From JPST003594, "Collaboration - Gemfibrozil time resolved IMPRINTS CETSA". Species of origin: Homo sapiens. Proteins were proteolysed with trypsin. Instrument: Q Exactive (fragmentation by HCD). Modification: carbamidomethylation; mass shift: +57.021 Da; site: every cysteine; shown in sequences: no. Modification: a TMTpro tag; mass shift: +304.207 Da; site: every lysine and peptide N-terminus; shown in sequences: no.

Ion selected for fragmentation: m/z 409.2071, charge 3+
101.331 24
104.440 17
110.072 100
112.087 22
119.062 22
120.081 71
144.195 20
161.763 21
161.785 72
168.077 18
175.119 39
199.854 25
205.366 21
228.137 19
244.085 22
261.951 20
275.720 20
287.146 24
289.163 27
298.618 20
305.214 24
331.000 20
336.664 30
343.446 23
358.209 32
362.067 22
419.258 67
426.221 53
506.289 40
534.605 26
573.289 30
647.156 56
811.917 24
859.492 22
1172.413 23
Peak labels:
ion	m/z
y1	175.119
y2	289.163
y3	426.221
y4	573.289
y4^2	287.146
b1	419.258
b2	506.289
immonium H	110.072
immonium R-17	112.087
immonium F	120.081
intact tag	305.214
Assignment: NSM(ox)FHNR - 99%
Modified residues: oxidation on M3
Chemical formula: C45[13C]7H81N15[15N]2O15S
Calculated mass: 1224.5994 Da
Matched intensity: 44%
Bond coverage: 6 of 6
Protein's organism: Homo sapiens
Order not shown by the fragments: none